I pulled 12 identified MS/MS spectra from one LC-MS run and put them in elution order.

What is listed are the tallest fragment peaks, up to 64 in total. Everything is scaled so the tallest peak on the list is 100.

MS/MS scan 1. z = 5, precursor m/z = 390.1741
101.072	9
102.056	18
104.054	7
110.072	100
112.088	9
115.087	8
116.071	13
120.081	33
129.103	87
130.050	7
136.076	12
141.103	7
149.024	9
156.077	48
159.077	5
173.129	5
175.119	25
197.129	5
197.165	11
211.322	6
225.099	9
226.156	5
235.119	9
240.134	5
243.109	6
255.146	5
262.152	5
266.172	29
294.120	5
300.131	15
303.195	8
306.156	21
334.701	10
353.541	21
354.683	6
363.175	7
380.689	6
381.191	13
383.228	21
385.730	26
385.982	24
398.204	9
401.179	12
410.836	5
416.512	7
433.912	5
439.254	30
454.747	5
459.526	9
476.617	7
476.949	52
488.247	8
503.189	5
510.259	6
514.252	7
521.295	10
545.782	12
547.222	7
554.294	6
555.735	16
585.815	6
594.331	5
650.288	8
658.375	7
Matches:
  KDGHHDASFDHEAVTGSH (confidence 90%)
Peak identities: 102.06 = immonium E, 110.07 = immonium H, 120.08 = immonium F, 156.08 = y_1, 225.10 = y_2-H2O, 243.11 = y_2, 300.13 = y_3, 401.18 = y_4, 416.51 = b_11^3, 459.53 = b_12^3, 547.22 = b_10-NH3^2, 555.74 = b_10^2

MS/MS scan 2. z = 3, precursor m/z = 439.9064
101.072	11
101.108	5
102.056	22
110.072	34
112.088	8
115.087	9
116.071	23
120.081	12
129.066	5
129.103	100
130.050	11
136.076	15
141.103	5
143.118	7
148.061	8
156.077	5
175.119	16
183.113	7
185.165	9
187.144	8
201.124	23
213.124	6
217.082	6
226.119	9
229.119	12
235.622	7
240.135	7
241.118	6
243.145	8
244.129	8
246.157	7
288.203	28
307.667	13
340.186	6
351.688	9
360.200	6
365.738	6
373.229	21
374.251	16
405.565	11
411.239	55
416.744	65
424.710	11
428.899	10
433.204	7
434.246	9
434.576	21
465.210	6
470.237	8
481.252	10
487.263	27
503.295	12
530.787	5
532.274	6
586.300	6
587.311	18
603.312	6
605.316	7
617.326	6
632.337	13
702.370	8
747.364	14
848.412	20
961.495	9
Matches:
  KEVLTDEEKRA (confidence 99%)
Peak identities: 101.11 = a_1, 102.06 = immonium E, 112.09 = immonium R-NH3, 240.14 = b_2-H2O, 241.12 = b_2-NH3, 243.15 = y_4-H2O^2, 246.16 = y_2, 307.67 = y_5-H2O^2, 340.19 = b_3-NH3, 374.25 = y_3, 424.71 = y_7^2, 481.25 = y_8^2, 503.30 = y_4, 530.79 = y_9^2, 586.30 = y_10-H2O^2, 632.34 = y_5, 747.36 = y_6, 848.41 = y_7, 961.50 = y_8

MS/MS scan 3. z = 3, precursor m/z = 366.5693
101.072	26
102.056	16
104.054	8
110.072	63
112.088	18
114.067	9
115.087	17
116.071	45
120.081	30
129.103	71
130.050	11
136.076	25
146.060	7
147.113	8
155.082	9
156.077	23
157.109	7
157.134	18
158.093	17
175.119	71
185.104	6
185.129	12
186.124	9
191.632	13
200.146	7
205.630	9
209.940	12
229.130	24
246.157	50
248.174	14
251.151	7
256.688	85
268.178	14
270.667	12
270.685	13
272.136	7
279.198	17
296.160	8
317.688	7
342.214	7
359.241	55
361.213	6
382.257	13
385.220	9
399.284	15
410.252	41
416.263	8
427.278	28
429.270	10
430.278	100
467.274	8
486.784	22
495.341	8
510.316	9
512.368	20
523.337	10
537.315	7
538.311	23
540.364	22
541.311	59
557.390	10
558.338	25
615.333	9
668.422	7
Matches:
  KRAALQALAR (confidence 99%)
Peak identities: 101.07 = immonium Q, 112.09 = immonium R-NH3, 157.11 = y_1-H2O, 157.13 = internal AL-CO, 158.09 = y_1-NH3, 175.12 = y_1, 185.13 = internal AL, 205.63 = b_4-NH3^2, 229.13 = y_2-NH3, 246.16 = y_2, 268.18 = b_2-NH3, 270.69 = b_5^2, 342.21 = y_3-NH3, 359.24 = y_3, 399.28 = a_4, 410.25 = b_4-NH3, 427.28 = b_4, 430.28 = y_4, 512.37 = a_5, 523.34 = b_5-NH3, 540.36 = b_5, 541.31 = y_5-NH3, 558.34 = y_5, 668.42 = b_6

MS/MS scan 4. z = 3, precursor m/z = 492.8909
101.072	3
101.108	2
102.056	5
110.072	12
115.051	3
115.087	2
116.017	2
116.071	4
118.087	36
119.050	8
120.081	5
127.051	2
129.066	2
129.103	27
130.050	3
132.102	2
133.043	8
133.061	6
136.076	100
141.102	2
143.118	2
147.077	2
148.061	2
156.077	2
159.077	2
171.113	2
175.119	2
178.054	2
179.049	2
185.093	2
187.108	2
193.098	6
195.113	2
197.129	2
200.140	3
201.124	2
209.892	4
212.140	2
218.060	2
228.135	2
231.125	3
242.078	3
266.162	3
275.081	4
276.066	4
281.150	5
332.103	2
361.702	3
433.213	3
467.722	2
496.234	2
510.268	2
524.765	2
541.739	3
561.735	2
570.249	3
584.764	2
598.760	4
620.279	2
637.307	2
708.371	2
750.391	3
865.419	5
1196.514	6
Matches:
  KHEQNIDC[Carbamidomethyl]GGGYV (confidence 99%)
Peak identities: 101.07 = immonium Q, 101.11 = a_1, 102.06 = immonium E, 110.07 = immonium H, 115.05 = internal GG, 118.09 = y_1, 133.04 = immonium C(cam), 136.08 = immonium Y, 200.14 = internal NI-CO, 218.06 = internal C[Carbamidomethyl]G, 228.14 = internal NI, 266.16 = b_2, 275.08 = internal C[Carbamidomethyl]GG, 276.07 = internal DC[Carbamidomethyl], 281.15 = y_2, 332.10 = internal C[Carbamidomethyl]GGG, 433.21 = b_7^2, 541.74 = b_9^2, 561.74 = b_10-NH3^2, 570.25 = b_10^2, 598.76 = b_11^2, 620.28 = b_5-NH3, 637.31 = b_5, 750.39 = b_6, 865.42 = b_7, 1196.51 = b_11

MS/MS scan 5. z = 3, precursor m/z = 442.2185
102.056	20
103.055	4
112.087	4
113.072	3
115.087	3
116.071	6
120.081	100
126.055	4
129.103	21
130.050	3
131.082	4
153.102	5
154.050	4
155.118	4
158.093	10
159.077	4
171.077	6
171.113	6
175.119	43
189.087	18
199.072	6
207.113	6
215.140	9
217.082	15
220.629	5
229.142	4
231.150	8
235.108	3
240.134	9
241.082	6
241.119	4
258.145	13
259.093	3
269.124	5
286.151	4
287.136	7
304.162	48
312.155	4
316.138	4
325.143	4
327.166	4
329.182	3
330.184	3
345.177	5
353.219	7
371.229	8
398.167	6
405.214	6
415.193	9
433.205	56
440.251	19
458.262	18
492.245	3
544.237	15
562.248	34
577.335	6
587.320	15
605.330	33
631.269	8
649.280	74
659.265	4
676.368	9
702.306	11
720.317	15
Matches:
  KELSFASEEER (confidence 99%)
Peak identities: 102.06 = immonium E, 112.09 = immonium R-NH3, 120.08 = immonium F, 131.08 = internal AS-CO, 158.09 = y_1-NH3, 159.08 = internal AS, 175.12 = y_1, 189.09 = internal SE-CO, 199.07 = internal SE-H2O, 207.11 = internal SF-CO, 217.08 = internal SE, 220.63 = b_4-H2O^2, 235.11 = internal SF, 240.13 = b_2-H2O, 241.08 = internal EE-H2O, 241.12 = b_2-NH3, 258.15 = b_2, 259.09 = internal EE, 286.15 = y_2-H2O, 287.14 = y_2-NH3, 304.16 = y_2, 316.14 = y_5-H2O^2, 325.14 = y_5^2, 353.22 = b_3-H2O, 371.23 = b_3, 415.19 = y_3-H2O, 433.21 = y_3, 440.25 = b_4-H2O, 458.26 = b_4, 544.24 = y_4-H2O, 562.25 = y_4, 577.34 = a_5, 587.32 = b_5-H2O, 605.33 = b_5, 631.27 = y_5-H2O, 649.28 = y_5, 676.37 = b_6, 702.31 = y_6-H2O, 720.32 = y_6

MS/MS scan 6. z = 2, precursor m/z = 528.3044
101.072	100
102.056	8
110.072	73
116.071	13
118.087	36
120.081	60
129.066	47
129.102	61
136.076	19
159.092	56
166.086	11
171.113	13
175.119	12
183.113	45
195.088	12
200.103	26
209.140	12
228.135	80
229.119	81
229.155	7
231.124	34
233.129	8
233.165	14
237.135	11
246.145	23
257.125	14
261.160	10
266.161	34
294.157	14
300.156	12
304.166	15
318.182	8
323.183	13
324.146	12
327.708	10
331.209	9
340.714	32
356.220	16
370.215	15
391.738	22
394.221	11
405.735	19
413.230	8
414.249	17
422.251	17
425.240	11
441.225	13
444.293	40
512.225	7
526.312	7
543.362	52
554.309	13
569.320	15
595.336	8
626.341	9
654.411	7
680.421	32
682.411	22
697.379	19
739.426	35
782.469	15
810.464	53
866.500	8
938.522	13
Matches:
  KHGVFLGAQV (confidence 99%)
Peak identities: 101.07 = immonium Q, 110.07 = immonium H, 118.09 = y_1, 120.08 = immonium F, 228.14 = y_2-H2O, 229.12 = y_2-NH3, 246.15 = y_2, 257.13 = internal GAQ, 266.16 = b_2, 294.16 = internal HGV, 300.16 = y_3-NH3, 304.17 = internal GVF, 318.18 = internal FLG, 323.18 = b_3, 370.22 = b_7^2, 405.74 = b_8^2, 422.25 = b_4, 441.23 = internal HGVF, 569.32 = b_5, 654.41 = a_6, 682.41 = b_6, 739.43 = b_7, 782.47 = a_8, 810.46 = b_8, 938.52 = b_9

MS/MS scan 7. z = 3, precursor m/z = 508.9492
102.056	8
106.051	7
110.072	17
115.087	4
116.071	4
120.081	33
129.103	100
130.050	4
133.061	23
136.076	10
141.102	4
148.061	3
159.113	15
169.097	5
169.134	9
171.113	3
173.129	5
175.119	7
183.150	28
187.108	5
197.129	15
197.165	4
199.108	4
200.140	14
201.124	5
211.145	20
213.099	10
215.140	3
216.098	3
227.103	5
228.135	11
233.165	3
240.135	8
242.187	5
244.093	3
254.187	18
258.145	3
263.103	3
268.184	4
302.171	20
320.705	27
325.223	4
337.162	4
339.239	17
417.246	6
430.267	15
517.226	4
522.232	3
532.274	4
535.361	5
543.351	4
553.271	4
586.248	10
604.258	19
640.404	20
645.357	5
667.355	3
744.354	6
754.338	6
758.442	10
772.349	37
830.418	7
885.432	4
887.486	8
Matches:
  KSGEDSPALPIKPVS (confidence 99%)
Peak identities: 102.06 = immonium E, 106.05 = y_1, 187.11 = y_2-H2O, 199.11 = b_2-NH3, 302.17 = y_3, 320.71 = y_6^2, 325.22 = internal KPV, 339.24 = internal PIK, 430.27 = y_4, 517.23 = b_5, 535.36 = internal PIKPV, 543.35 = y_5, 586.25 = b_6-H2O, 604.26 = b_6, 640.40 = y_6, 744.35 = a_8, 754.34 = b_8-H2O, 772.35 = b_8, 885.43 = b_9
Likely co-fragmented peptide: KELLDLER, charge 2, m/z 508.29; its peaks: 175.12 = y_1, 258.15 = b_2, 417.25 = y_3, 532.27 = y_4, 645.36 = y_5, 758.44 = y_6, 887.49 = y_7

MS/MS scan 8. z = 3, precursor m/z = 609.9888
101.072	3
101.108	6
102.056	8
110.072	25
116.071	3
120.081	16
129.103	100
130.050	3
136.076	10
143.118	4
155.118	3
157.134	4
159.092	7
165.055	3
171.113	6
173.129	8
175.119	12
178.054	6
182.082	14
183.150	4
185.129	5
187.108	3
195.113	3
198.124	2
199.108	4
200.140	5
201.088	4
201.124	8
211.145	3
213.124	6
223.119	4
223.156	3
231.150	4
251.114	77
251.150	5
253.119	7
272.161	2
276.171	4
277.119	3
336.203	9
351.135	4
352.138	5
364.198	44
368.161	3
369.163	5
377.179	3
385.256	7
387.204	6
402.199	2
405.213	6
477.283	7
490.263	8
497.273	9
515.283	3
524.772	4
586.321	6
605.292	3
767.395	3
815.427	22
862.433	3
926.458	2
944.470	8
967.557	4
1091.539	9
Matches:
  KSLAEGFEAKSGEKLAY (confidence 90%)
Peak identities: 101.11 = a_1, 102.06 = immonium E, 120.08 = immonium F, 136.08 = immonium Y, 182.08 = y_1, 198.12 = b_2-H2O, 199.11 = b_2-NH3, 253.12 = y_2, 586.32 = b_6, 767.40 = y_7, 815.43 = b_16-NH3^2, 862.43 = b_8
Likely co-fragmented peptide: KFEPIDISDR, charge 2, m/z 610.32; its peaks: 175.12 = y_1, 276.17 = b_2, 377.18 = y_3, 405.21 = b_3, 490.26 = y_4, 605.29 = y_5, 944.47 = y_8, 1091.54 = y_9

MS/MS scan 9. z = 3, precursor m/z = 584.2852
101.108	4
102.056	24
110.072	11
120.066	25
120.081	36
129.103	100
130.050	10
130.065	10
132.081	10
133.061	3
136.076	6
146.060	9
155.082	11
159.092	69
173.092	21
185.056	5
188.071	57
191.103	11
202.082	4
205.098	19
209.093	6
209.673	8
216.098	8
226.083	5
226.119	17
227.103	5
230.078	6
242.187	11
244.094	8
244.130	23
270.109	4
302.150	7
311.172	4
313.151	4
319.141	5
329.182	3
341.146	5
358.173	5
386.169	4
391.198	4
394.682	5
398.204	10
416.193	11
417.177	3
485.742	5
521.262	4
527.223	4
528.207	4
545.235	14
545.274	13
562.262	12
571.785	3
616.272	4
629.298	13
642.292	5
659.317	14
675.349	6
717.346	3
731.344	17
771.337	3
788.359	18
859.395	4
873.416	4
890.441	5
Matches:
  KLGWSSSSHATDFGVAT (confidence 99%)
Peak identities: 101.11 = a_1, 102.06 = y_1-H2O, 110.07 = immonium H, 120.07 = y_1, 120.08 = immonium F, 159.09 = immonium W, 173.09 = y_2-H2O, 191.10 = y_2, 242.19 = b_2, 329.18 = y_4-H2O, 485.74 = b_9^2, 521.26 = b_10^2, 571.79 = b_11^2, 629.30 = b_12^2, 731.34 = b_14^2

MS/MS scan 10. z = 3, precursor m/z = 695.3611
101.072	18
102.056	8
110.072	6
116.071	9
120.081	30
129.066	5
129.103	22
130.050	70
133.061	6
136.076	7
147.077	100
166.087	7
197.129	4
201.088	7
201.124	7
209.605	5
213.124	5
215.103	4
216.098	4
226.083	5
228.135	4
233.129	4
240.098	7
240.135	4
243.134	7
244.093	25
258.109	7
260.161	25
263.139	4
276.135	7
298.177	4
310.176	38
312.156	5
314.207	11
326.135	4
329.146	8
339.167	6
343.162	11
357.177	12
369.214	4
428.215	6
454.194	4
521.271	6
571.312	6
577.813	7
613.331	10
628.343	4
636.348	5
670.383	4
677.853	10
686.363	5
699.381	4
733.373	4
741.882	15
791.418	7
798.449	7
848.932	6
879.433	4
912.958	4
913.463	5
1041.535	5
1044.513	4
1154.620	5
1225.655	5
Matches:
  KKQQDAVNELAEQVDQLQ (confidence 99%)
Peak identities: 101.07 = immonium Q, 102.06 = immonium E, 129.07 = y_1-H2O, 129.10 = b_2^2, 130.05 = y_1-NH3, 147.08 = y_1, 201.09 = internal AE, 215.10 = internal VD, 216.10 = internal QD-CO, 228.14 = internal QV, 240.10 = internal EQ-H2O, 243.13 = y_2-NH3, 244.09 = internal QD, 258.11 = internal EQ, 260.16 = y_2, 329.15 = internal AEQ, 339.17 = internal NEL-H2O, 343.16 = internal VNE, 357.18 = internal NEL, 428.22 = internal NELA, 521.27 = b_9^2, 577.81 = b_10^2, 613.33 = b_11^2, 628.34 = b_5, 677.85 = b_12^2, 699.38 = b_6, 733.37 = b_13-NH3^2, 741.88 = b_13^2, 791.42 = b_14^2, 798.45 = b_7, 848.93 = b_15^2, 912.96 = b_16^2, 913.46 = b_16^2 13C, 1041.54 = b_9, 1154.62 = b_10, 1225.66 = b_11
Likely co-fragmented peptide: KEEIAVTGSGC[Carbamidomethyl]FREMSLNESRVQF, charge 4, m/z 694.34; its peaks: 166.09 = y_1, 571.31 = b_5, 636.35 = y_5, 670.38 = b_6, 879.43 = y_7

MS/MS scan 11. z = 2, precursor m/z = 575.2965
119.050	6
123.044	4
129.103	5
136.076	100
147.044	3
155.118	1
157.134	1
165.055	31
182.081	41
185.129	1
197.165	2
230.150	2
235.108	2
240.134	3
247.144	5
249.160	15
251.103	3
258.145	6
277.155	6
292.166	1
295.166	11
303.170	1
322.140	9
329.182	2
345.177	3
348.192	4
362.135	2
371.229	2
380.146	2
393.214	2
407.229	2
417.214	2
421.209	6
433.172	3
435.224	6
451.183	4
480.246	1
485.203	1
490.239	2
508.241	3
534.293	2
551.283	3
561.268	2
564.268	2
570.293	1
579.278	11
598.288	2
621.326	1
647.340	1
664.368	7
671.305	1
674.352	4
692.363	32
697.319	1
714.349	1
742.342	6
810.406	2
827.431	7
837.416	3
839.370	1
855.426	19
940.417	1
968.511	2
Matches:
  KESYAIYIY (confidence 99%)
Peak identities: 136.08 = immonium Y, 157.13 = internal AI-CO, 182.08 = y_1, 185.13 = internal AI, 230.15 = a_2, 235.11 = internal YA, 240.13 = b_2-H2O, 251.10 = internal SY, 258.15 = b_2, 277.16 = y_2-H2O, 295.17 = y_2, 322.14 = internal SYA, 345.18 = b_3, 348.19 = internal YAI, 362.14 = internal ESY-H2O, 380.15 = internal ESY, 435.22 = internal SYAI, 451.18 = internal ESYA, 480.25 = a_4, 508.24 = b_4, 551.28 = a_5, 561.27 = b_5-H2O, 579.28 = b_5, 664.37 = a_6, 674.35 = b_6-H2O, 692.36 = b_6, 827.43 = a_7, 837.42 = b_7-H2O, 855.43 = b_7, 968.51 = b_8

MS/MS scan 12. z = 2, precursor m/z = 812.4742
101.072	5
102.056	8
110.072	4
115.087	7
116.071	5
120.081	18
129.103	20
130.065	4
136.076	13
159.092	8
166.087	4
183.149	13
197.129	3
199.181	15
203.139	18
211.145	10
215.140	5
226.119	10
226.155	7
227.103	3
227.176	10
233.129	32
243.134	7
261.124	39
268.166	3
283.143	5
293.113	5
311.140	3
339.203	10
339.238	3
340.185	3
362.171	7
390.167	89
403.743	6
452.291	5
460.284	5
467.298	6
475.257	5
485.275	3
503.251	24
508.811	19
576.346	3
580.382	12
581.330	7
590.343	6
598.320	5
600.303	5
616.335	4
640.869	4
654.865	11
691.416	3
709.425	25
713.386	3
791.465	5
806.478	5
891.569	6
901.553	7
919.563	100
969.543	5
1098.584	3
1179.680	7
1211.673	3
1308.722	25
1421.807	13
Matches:
  KPQLLEPLPYELIA (confidence 99%)
Peak identities: 101.07 = immonium Q, 102.06 = immonium E, 136.08 = immonium Y, 203.14 = y_2, 226.16 = b_2, 339.20 = internal PQL, 340.19 = internal LEP, 390.17 = internal PYE, 403.74 = b_7^2, 452.29 = internal PQLL, 460.28 = b_8^2, 467.30 = b_4, 503.25 = internal LPYE, 508.81 = b_9^2, 580.38 = b_5, 581.33 = internal PQLLE, 590.34 = b_10^2, 600.30 = internal PLPYE, 616.34 = internal PYELI, 654.87 = b_11^2, 691.42 = b_6-H2O, 709.43 = b_6, 713.39 = internal PLPYEL, 806.48 = b_7, 891.57 = a_8, 901.55 = b_8-H2O, 919.56 = b_8, 1179.68 = b_10, 1308.72 = b_11, 1421.81 = b_12

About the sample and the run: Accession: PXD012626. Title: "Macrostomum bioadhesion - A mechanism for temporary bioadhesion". The sample comes from Macrostomum lignano. Experimental condition: strain: DV1; material: tail tissue; extract: deglycosylated. Digestion enzyme: Lys-N. MS/MS on Q Exactive, fragmentation by HCD.